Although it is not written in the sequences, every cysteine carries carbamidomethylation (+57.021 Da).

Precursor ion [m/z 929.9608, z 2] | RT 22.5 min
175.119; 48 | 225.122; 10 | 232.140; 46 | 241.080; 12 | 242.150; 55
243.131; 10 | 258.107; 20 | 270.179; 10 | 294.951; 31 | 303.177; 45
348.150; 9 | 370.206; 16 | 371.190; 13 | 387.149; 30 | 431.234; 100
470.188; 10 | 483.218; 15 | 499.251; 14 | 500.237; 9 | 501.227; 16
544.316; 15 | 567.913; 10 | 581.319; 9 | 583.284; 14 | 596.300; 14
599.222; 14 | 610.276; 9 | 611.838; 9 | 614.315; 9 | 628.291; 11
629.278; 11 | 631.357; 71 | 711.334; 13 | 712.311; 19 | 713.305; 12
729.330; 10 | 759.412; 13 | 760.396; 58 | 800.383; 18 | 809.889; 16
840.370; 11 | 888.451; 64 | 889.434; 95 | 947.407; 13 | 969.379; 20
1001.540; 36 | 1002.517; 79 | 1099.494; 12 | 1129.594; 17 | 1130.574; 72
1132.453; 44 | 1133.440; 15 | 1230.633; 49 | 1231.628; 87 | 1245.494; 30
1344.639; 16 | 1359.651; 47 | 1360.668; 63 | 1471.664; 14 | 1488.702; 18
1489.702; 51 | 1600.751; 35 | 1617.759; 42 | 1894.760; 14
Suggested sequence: LQQEETQLEQ[Deamidated]SIQAGR, probability 0.55; alternatively LQQEETQ[Deamidated]LEQSIQAGR, probability 0.45
Positional isomers that this scan does not fully resolve.
Protein's organism: Homo sapiens | Observed mass: 1857.907 Da
Explained peaks, assuming the first: 175.119 = y(1) | 225.122 = b(2)-NH3 | 232.140 = y(2) | 242.150 = b(2) | 243.131 = internal LE | 258.107 = internal QE | 303.177 = y(3) | 370.206 = b(3) | 371.190 = internal QLE | 387.149 = internal QEE | 431.234 = y(4) | 499.251 = b(4) | 544.316 = y(5) | 610.276 = b(5)-H2O | 614.315 = y(6)-NH3 | 628.291 = b(5) | 631.357 = y(6) | 711.334 = b(6)-H2O | 712.311 = b(6)-NH3 | 729.330 = b(6) | 760.396 = y(7) | 800.383 = y(14)-H2O^2 | 840.370 = b(7)-NH3 | 889.434 = y(8) | 1002.517 = y(9) | 1130.574 = y(10) | 1231.628 = y(11) | 1360.668 = y(12) | 1489.702 = y(13) | 1600.751 = y(14)-NH3 | 1617.759 = y(14)

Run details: Taxon: Homo sapiens. The sample: run type: fraction series; strain: Jurkat; material: cell lysate; extract: ubiquitinated peptides (COFRADIC enrichment); method: Q Exactive. The peptides result from digestion with trypsin. Frag. method: HCD.